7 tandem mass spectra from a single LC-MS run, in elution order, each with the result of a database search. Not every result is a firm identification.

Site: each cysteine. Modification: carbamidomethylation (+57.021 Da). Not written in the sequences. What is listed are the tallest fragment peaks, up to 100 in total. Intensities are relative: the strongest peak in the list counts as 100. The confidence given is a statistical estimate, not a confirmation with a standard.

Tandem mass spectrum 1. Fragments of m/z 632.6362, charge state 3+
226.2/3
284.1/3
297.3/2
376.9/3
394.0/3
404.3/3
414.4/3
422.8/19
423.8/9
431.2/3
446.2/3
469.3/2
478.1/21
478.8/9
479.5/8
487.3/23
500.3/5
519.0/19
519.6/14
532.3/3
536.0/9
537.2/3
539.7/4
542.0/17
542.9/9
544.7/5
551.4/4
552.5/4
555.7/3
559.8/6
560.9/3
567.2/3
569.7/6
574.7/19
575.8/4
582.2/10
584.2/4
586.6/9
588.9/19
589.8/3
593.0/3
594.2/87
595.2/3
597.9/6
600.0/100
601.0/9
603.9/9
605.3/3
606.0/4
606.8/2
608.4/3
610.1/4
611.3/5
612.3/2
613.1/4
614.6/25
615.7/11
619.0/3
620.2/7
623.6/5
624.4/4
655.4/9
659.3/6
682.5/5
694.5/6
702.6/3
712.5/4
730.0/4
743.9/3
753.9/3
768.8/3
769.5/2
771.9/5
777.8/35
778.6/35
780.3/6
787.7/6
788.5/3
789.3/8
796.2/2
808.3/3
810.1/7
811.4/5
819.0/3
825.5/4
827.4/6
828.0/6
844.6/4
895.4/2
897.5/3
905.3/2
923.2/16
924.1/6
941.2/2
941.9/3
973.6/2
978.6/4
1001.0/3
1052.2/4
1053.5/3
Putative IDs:
#1 S[Phospho]SSPAKAVDEGKVNMAPK	0.45
#2 SSS[Phospho]PAKAVDEGKVNMAPK	0.40
#3 SS[Phospho]SPAKAVDEGKVNMAPK	0.15
The doubt is over which residue is modified.
Explained peaks for the leading candidate: 422.8: y8^2+, 446.2: y4, 487.3: y9^2+, 519.0: y15^3+ or b16-98^3+, 594.2: y11^2+, 600.0: prec-98^3+, 611.3: b7-98, 612.3: b7-98 iso1, 659.3: y6, 777.8: y15^2+ or b16-98^2+, 808.3: b8, 825.5: b9-98, 844.6: y8, 923.2: b9, 924.1: b9 iso1, 973.6: y9

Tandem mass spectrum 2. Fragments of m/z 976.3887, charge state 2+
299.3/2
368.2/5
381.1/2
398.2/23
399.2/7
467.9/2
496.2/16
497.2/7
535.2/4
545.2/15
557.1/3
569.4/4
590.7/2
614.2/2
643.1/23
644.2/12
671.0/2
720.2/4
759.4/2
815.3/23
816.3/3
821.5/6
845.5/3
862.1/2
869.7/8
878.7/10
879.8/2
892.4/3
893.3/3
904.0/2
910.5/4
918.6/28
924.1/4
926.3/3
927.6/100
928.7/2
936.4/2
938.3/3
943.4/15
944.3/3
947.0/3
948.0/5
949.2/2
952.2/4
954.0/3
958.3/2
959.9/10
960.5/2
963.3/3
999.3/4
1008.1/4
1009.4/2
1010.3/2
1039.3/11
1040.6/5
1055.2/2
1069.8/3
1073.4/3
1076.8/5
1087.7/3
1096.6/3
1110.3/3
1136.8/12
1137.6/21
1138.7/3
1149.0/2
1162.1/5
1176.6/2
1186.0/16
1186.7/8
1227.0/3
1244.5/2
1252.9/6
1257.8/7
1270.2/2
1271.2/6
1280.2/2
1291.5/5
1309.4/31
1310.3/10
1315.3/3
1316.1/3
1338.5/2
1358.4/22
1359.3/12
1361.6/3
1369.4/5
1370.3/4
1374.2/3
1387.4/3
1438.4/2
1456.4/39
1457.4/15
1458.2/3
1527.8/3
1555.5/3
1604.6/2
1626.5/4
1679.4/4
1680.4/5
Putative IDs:
#1 VLLAADS[Phospho]EEEGDFPS[Phospho]GR	0.99
Modified residues: phosphorylation on S7 and phosphorylation on S15
Explained intensity: 56%
Explained peaks: 381.1: y3-18, 398.2: y4-98, 496.2: y4, 497.2: y4 iso1, 545.2: y5-98, 643.1: y5, 644.2: y5 iso1, 815.3: y7, 816.3: y7 iso1, 910.5: b9-98, 926.3: y8-18, 927.6: prec-98^2+, 1039.3: b10-98, 1073.4: y9, 1096.6: b11-98, 1137.6: b10, 1138.7: b10 iso1, 1176.6: b11-18, 1291.5: b12-18, 1309.4: b12, 1310.3: b12 iso1, 1358.4: b13-98, 1359.3: b13-98 iso1, 1369.4: y11, 1370.3: y11 iso1, 1456.4: b13, 1555.5: y13, 1626.5: y14

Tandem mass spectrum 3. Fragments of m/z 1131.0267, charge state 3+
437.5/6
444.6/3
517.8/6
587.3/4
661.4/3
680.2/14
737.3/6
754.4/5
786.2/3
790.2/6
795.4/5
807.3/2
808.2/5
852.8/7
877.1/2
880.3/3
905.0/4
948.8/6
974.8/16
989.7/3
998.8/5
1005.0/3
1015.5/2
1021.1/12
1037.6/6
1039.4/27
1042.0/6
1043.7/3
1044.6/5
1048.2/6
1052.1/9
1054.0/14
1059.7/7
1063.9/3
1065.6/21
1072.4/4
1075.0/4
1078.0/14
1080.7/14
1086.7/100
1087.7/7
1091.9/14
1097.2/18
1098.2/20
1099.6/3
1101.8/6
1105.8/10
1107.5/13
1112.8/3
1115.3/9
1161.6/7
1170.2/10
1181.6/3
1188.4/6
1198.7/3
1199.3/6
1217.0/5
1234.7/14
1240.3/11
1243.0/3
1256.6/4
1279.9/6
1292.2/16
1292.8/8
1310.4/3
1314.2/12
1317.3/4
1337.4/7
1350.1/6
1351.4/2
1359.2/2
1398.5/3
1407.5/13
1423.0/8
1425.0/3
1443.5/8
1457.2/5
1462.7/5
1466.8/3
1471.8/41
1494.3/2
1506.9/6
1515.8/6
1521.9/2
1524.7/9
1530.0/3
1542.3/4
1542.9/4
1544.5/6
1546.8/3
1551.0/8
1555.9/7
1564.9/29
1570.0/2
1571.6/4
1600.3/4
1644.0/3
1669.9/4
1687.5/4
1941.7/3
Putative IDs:
#1 SKAIHS[Phospho]S[Phospho]DEDEDDDDEEDFEDDDEWED	0.35
#2 S[Phospho]KAIHSS[Phospho]DEDEDDDDEEDFEDDDEWED	0.30
#3 S[Phospho]KAIHS[Phospho]SDEDEDDDDEEDFEDDDEWED	0.30
The doubt is over which residue is modified.
Explained peaks for the leading candidate: 444.6: b8-98^2+, 680.2: b11^2+, 790.2: y6-18, 795.4: b13^2+, 808.2: y6, 852.8: b14^2+, 974.8: b16^2+, 1039.4: b17^2+, 1052.1: y8, 1054.0: b26-98^3+, 1086.7: b26^3+, 1097.2: b9-18 or b18^2+, 1115.3: b9, 1170.2: b19^2+, 1199.3: y9, 1234.7: b20^2+, 1292.2: b21^2+, 1314.2: y10, 1359.2: b11, 1407.5: b23^2+, 1423.0: b24-98^2+, 1443.5: y11, 1471.8: b24^2+, 1515.8: b25-98^2+, 1564.9: b25^2+, 1687.5: y13

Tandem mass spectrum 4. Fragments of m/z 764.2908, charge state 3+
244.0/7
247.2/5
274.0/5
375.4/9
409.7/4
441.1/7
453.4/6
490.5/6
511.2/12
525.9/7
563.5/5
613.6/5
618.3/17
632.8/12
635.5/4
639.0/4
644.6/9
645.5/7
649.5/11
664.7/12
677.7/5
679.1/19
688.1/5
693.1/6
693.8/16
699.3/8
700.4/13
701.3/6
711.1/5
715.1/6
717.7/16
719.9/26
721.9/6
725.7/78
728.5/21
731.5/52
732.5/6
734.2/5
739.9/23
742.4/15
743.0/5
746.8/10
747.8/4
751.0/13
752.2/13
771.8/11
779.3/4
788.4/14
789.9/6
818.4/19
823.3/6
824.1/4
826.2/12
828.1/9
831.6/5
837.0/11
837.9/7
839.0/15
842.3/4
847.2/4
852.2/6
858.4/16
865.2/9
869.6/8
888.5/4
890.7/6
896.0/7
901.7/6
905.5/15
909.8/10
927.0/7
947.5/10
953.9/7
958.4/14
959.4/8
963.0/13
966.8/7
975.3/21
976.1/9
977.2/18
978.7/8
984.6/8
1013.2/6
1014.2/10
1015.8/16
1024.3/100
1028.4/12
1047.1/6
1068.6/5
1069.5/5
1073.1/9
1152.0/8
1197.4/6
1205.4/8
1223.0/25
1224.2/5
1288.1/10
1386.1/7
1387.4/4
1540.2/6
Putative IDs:
#1 S[Phospho]VASNQS[Phospho]EMEYSSLQDMPK	0.50
#2 S[Phospho]VAS[Phospho]NQSEMEYSSLQDMPK	0.25
#3 SVAS[Phospho]NQS[Phospho]EMEYSSLQDMPK	0.25
The doubt is over which residue is modified.
Explained peaks for the leading candidate: 375.4: y3, 409.7: y7^2+, 441.1: b5-98, 511.2: a5, 618.3: y5, 644.6: b11-98^2+, 664.7: y11^2+, 693.8: b11^2+, 728.5: b12-18^2+, 771.8: b13-18^2+, 788.4: b14-98^2+, 818.4: y7, 828.1: y14-98^2+, 865.2: b8-98, 905.5: y8, 909.8: b16-98^2+, 975.3: b17-98^2+, 977.2: y16^2+, 1024.3: b17^2+, 1068.6: y9, 1073.1: b18^2+, 1205.4: b10-18

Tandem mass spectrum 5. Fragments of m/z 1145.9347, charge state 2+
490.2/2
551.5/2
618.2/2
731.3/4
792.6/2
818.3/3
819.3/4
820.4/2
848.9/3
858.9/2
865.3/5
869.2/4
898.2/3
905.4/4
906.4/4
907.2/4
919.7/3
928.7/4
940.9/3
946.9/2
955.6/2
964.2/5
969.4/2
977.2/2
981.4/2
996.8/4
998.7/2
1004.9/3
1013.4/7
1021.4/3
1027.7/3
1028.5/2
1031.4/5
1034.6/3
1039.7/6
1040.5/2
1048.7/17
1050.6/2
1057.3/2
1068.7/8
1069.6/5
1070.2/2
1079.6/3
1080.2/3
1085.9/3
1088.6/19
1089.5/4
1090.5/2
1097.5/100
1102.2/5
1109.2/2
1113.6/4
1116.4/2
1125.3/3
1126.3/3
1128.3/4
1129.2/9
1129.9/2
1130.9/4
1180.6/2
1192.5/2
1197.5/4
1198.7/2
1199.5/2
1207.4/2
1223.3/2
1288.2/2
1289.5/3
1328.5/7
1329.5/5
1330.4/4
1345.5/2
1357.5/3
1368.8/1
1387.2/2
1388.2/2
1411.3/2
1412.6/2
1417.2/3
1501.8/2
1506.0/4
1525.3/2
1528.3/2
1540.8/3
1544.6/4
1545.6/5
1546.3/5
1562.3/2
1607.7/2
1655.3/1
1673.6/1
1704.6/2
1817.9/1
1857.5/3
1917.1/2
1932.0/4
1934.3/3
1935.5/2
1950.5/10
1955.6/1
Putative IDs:
#1 S[Phospho]VAS[Phospho]NQSEMEYSSLQDMPK	0.65
#2 S[Phospho]VASNQS[Phospho]EMEYSSLQDMPK	0.20
The doubt is over which residue is modified.
Explained peaks for the leading candidate: 490.2: y4, 731.3: y6, 818.3: y7, 865.3: b8-98, 905.4: y8, 1068.7: y9, 1069.6: y9 iso1, 1125.3: b10-98, 1197.5: y10, 1198.7: y10 iso1, 1328.5: y11, 1329.5: y11 iso1, 1544.6: y13

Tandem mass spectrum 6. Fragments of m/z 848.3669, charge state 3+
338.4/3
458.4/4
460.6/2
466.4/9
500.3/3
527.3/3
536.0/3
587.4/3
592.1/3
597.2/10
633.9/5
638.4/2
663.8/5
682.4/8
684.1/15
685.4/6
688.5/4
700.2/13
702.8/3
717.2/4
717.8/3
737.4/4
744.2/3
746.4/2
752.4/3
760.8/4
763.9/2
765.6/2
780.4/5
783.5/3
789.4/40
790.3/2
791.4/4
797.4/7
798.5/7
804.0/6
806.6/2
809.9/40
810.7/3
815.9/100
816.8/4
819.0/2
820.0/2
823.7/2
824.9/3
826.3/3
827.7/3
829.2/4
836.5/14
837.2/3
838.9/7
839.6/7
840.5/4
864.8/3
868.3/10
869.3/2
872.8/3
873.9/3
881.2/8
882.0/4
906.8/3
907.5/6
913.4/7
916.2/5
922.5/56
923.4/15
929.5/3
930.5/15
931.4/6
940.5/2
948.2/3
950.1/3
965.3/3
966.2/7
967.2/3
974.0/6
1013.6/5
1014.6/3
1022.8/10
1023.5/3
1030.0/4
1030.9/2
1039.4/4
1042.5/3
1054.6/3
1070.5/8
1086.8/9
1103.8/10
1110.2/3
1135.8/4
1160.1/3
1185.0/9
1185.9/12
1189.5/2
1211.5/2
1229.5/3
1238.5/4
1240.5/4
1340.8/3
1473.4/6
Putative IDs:
#1 NGSLQSLS[Phospho]VGSS[Phospho]PVGSEISMQYR	0.65
#2 NGSLQS[Phospho]LSVGSS[Phospho]PVGSEISMQYR	0.15
#3 NGSLQSLS[Phospho]VGS[Phospho]SPVGSEISMQYR	0.10
The doubt is over which residue is modified.
Explained peaks for the leading candidate: 466.4: y3, 500.3: b5, 597.2: y4, 682.4: b7-18, 684.1: y5, 700.2: b7, 789.4: y14^2+, 797.4: y6, 815.9: prec-98^3+, 838.9: y15^2+, 868.3: b9-98, 869.3: b9-98 iso1, 881.2: b18-98^2+, 922.5: y16^2+, 930.5: b18^2+, 966.2: b9, 967.2: b9 iso1, 1022.8: y18^2+, 1023.5: b10, 1070.5: y9, 1086.8: y19^2+, 1103.8: b21^2+, 1185.0: b22^2+

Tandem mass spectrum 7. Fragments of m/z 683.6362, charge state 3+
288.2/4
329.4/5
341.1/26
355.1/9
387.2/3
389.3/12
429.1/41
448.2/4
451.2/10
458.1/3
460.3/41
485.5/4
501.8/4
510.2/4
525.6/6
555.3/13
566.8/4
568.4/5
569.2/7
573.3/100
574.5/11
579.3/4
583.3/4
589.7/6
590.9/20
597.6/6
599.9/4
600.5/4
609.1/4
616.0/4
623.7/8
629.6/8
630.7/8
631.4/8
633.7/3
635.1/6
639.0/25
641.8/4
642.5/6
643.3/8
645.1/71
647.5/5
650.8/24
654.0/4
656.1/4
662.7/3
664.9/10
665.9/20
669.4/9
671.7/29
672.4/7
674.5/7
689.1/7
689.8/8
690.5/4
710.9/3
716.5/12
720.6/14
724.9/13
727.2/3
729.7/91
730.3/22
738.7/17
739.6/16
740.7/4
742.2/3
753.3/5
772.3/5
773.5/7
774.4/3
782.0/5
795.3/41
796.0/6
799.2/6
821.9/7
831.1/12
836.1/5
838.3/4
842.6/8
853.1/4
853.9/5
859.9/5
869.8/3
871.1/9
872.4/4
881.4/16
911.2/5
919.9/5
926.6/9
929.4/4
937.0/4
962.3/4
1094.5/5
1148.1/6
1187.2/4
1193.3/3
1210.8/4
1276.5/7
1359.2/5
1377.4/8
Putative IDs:
#1 AS[Phospho]VGSDS[Phospho]SPAEQTVLATLR	0.35
#2 ASVGS[Phospho]DS[Phospho]SPAEQTVLATLR	0.20
#3 AS[Phospho]VGS[Phospho]DSSPAEQTVLATLR	0.15
#4 AS[Phospho]VGSDSS[Phospho]PAEQTVLATLR	0.15
The doubt is over which residue is modified.
Explained peaks for the leading candidate: 288.2: y2, 389.3: y3, 451.2: y8^2+, 460.3: y4, 555.3: y5-18, 573.3: y5, 574.5: b11^2+, 590.9: y11-18^2+, 599.9: y11^2+, 639.0: b12^2+, 643.3: y12^2+, 672.4: y6, 729.7: b14-18^2+, 738.7: b14^2+, 753.3: b8-98, 773.5: y7, 774.4: y7 iso1, 795.3: b15^2+, 831.1: b16^2+, 881.4: b17^2+, 1276.5: b12, 1377.4: b13

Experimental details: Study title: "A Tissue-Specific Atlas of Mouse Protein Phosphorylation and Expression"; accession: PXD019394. Sample source (organism): Mus musculus. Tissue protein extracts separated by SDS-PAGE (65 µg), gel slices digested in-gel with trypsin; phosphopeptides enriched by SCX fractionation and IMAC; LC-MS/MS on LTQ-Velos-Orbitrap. The protease here was trypsin. Fragmentation: CID. Fragment tolerance: 0.5 m/z.